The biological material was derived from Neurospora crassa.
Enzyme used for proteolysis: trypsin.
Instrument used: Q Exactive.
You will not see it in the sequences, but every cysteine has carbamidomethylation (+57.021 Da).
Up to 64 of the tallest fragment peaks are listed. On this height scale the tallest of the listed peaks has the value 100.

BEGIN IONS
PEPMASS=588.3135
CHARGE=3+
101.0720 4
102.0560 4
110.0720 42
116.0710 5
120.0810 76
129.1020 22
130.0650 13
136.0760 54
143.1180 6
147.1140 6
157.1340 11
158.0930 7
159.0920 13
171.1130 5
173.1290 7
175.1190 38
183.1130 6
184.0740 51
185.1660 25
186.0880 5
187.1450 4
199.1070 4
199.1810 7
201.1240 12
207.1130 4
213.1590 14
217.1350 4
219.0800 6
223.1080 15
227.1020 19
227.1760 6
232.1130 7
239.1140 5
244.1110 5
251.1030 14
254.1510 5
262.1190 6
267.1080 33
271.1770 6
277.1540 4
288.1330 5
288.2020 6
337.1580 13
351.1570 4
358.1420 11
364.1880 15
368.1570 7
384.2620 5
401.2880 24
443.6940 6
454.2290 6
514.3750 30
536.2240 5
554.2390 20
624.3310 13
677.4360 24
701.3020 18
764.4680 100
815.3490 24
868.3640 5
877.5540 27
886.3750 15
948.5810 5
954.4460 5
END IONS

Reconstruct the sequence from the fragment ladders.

Taking the precursor at m/z 588.3135 with its charge of 3+, we get a neutral mass of 1761.919 Da.

For the y series, read from the C-terminus and start from water plus a proton (19.018):
y1 175.1190: +156.1012 = R
y2 288.2020: +113.0830 = L/I
y3 401.2880: +113.0860 = L/I
y4 514.3750: +113.0870 = L/I
y5 677.4360: +163.0610 = Y
y6 764.4680: +87.0320 = S
y7 877.5540: +113.0860 = L/I
y8 948.5810: +71.0270 = A
Interval from the last y ion to the full peptide (MH+): 814.34 = a gap, not read here

b series, N-terminal residue first, counted from a proton (1.007):
b2 267.1080: +266.1007 = a gap consistent with E + H
b3 368.1570: +101.0490 = T
b4 554.2390: +186.0820 = W
b5 701.3020: +147.0630 = F
b6 815.3490: +114.0470 = N
b7 886.3750: +71.0260 = A

Partial sequence: <266.1007>TWFNALSYLLLR. L stands for leucine or isoleucine, which have the same mass.

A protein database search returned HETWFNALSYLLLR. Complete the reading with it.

Gap 266.1007 -> HE (266.102)
The peptide's calculated mass is 1761.920 Da.

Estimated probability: 0.99
Ion assignments:
- 102.0560: Imm-E
- 110.0720: Imm-H
- 120.0810: Imm-F
- 136.0760: Imm-Y
- 158.0930: y1-NH3
- 159.0920: Imm-W
- 173.1290: int LS-CO
- 175.1190: y1
- 183.1130: int LS-H2O
- 186.0880: int NA
- 199.1810: int LL-CO
- 201.1240: int LS
- 223.1080: int SY-CO
- 227.1760: int LL
- 239.1140: a2
- 251.1030: int SY
- 262.1190: int FN
- 267.1080: b2
- 271.1770: y2-NH3
- 277.1540: int YL
- 288.1330: int TW
- 288.2020: y2
- 351.1570: b5 2+
- 364.1880: int LSY
- 368.1570: b3
- 384.2620: y3-NH3
- 401.2880: y3
- 443.6940: b7 2+
- 514.3750: y4
- 536.2240: b4-H2O
- 554.2390: b4
- 677.4360: y5
- 701.3020: b5
- 764.4680: y6
- 815.3490: b6
- 868.3640: b7-H2O
- 877.5540: y7
- 886.3750: b7
- 948.5810: y8